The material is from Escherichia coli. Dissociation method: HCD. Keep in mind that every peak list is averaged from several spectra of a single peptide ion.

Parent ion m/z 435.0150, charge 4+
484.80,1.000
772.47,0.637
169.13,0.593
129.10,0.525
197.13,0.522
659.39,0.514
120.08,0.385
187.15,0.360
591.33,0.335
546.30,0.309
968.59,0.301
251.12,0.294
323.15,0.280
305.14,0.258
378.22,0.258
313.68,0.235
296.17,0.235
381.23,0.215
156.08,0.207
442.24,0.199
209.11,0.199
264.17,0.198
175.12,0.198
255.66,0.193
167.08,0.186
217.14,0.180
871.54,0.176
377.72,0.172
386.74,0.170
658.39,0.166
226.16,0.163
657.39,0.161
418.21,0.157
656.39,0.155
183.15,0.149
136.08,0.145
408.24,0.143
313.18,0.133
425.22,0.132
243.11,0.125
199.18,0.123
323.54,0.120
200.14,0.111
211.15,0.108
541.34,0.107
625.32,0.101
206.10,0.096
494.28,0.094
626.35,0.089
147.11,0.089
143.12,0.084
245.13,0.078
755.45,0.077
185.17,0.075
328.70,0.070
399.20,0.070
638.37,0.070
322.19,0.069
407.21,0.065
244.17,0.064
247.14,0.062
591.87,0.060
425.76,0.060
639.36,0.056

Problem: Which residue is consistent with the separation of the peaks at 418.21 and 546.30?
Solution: Difference 128.09, in line with lysine (K) (residue mass 128.09).

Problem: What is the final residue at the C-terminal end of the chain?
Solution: R, that is, arginine.

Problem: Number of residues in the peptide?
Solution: It contains 15 residues.

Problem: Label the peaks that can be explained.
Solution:
169.13 int(PV-CO)
175.12 y1
183.15 int(LP-CO)
197.13 int(PV)
200.14 b2
211.15 int(LP)
243.11 int(NQ)
323.54 y8³⁺
378.22 y6-NH3²⁺
386.74 y6²⁺
418.21 y3
425.22 b4-NH3
442.24 b4
484.80 y8²⁺
541.34 y9²⁺
546.30 y4
591.87 y10²⁺
638.37 b6-H2O
659.39 y5
755.45 y6-NH3
772.47 y6
871.54 y7
968.59 y8

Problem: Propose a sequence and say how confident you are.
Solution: AKNQITLPVILKNER - confident

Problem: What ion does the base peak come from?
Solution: The ion at m/z 484.80 is y8²⁺, corresponding to the last 8 residues (PVILKNER), charge 2+.